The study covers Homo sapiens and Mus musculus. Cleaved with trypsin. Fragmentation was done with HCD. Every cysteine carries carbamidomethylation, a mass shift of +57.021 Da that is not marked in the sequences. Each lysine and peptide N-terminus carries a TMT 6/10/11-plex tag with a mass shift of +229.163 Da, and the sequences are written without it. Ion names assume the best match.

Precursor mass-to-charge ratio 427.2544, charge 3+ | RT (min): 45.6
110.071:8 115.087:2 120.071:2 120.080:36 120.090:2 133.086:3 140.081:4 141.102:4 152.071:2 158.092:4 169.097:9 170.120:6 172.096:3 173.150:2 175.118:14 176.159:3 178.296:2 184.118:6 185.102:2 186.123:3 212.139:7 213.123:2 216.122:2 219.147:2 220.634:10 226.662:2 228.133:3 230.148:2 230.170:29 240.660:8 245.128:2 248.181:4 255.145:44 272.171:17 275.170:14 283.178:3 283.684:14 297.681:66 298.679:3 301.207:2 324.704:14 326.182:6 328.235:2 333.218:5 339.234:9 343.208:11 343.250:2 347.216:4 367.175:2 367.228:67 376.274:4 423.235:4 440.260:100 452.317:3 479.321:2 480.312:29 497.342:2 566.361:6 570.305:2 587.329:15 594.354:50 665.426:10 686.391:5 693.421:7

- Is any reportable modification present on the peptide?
  Modifications to report: none.

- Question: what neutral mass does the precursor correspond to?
  From (m/z − 1.00728) × 3 we get 1278.741 Da.

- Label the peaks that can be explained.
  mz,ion
175.12,y1
272.17,y2
343.21,y3
440.26,y4
220.63,y4++
587.33,y5
686.39,y6
367.23,b1
184.12,b1++
480.31,b2
240.66,b2++
594.35,b3
297.68,b3++
693.42,b4
347.22,b4++
158.09,y1-NH3
255.15,y2-NH3
326.18,y3-NH3
423.24,y4-NH3
570.31,y5-NH3
339.23,a1
452.32,a2
566.36,a3
665.43,a4
141.10,internal PA-CO
169.10,internal PA
228.13,internal LN
245.13,internal FP
110.07,immonium H
120.08,immonium F
230.17,tag ion

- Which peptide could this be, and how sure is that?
  HLNVFPAPR (very strong, 99%)

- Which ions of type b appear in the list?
  b1, b2, b3 and b4.

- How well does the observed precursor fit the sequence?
  Theoretical m/z = 427.2539, thus error = +1.1 ppm.

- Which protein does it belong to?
  E3 ubiquitin-protein ligase DZIP3 (Dzip3, Q7TPV2, Mus musculus), residues 477 to 485.